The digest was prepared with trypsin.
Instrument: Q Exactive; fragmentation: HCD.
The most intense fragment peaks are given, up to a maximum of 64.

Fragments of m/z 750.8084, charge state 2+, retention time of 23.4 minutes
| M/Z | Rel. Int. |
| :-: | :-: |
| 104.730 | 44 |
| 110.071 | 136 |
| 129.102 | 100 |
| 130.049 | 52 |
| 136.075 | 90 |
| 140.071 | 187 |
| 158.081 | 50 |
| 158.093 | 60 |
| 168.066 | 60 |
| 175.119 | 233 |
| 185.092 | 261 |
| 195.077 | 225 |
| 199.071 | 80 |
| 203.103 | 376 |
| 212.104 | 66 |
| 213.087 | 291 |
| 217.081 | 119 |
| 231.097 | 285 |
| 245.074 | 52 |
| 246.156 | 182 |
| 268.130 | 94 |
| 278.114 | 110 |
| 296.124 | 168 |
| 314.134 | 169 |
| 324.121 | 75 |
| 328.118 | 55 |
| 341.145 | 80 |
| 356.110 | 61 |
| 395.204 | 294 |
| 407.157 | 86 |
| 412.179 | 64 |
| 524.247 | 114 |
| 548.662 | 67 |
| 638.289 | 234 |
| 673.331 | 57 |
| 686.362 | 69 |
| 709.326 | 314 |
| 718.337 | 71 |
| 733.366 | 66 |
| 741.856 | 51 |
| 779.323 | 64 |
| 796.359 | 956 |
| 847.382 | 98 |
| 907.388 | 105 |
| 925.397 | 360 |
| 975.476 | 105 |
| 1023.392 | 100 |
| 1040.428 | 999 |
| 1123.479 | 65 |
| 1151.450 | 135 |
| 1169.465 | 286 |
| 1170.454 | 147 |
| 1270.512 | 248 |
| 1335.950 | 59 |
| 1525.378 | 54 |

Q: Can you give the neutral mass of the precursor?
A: In daltons, 1499.602, from (m/z − 1.00728) × 2.

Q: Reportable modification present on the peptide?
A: Yes. On the peptide: deamidation on N5.

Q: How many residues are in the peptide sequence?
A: It has 13 residues.

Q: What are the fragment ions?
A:
y(1): 175.119
y(3): 395.204
y(4): 524.247
y(5): 638.289
y(6): 709.326
y(7): 796.359
y(8): 925.397
y(9): 1040.428
y(10): 1169.465
y(11): 1270.512
b(2): 231.097
y(1)-NH3: 158.093
y(7)-NH3: 779.323
y(8)-H2O: 907.388
y(9)-NH3: 1023.392
y(10)-H2O: 1151.450
b(2)-H2O: 213.087
b(3)-H2O: 314.134
a(2): 203.103
internal-ES-H2O: 199.071
internal-ES: 217.081
immonium Y: 136.075

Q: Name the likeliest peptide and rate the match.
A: ETTEN(+0.98)ESANEGYR
Confidence in the match: almost certain, 99%
Other possibilities: nothing close

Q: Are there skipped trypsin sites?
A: No.

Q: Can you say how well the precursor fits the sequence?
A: Theoretical m/z 750.8079; mass error +0.7 ppm.

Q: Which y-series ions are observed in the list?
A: y1, y3, y4, y5, y6, y7, y8, y9, y10 and y11.